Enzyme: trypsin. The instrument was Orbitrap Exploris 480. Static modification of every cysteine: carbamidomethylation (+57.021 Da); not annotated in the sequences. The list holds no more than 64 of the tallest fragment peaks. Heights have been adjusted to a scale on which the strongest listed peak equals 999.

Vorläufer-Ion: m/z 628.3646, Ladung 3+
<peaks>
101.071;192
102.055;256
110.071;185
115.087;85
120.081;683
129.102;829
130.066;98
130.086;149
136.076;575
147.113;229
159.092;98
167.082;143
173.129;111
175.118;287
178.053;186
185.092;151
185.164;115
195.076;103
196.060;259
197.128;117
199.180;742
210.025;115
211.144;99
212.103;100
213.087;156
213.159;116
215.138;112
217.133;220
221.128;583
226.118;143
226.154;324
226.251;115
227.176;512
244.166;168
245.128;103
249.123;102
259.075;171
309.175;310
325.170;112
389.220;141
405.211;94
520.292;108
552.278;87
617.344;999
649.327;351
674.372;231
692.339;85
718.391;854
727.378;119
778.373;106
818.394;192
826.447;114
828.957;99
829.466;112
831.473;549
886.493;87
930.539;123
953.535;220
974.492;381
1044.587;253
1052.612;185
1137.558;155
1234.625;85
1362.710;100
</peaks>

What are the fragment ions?
175.12 is y1; 520.29 is y4; 617.34 is y5; 309.18 is y5^2; 718.39 is y6; 831.47 is y7; 930.54 is y8; 1044.59 is y9; 828.96 is y14^2; 227.18 is b2; 953.54 is b8; 1052.61 is b9; 199.18 is a2; 101.07 is immonium Q; 102.06 is immonium E; 829.47 is y14^2 isotope

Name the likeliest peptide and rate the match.
LLIEQNKNVITPLMTR, firm, 99%
Probably mixed in: EM(ox)PFPKYPVEPFTER, charge 3, m/z 628.30; its peaks: 405.21 is y3; 552.28 is y4; 649.33 is y5; 778.37 is y6; 974.49 is y8; 1137.56 is y9; 1362.71 is y11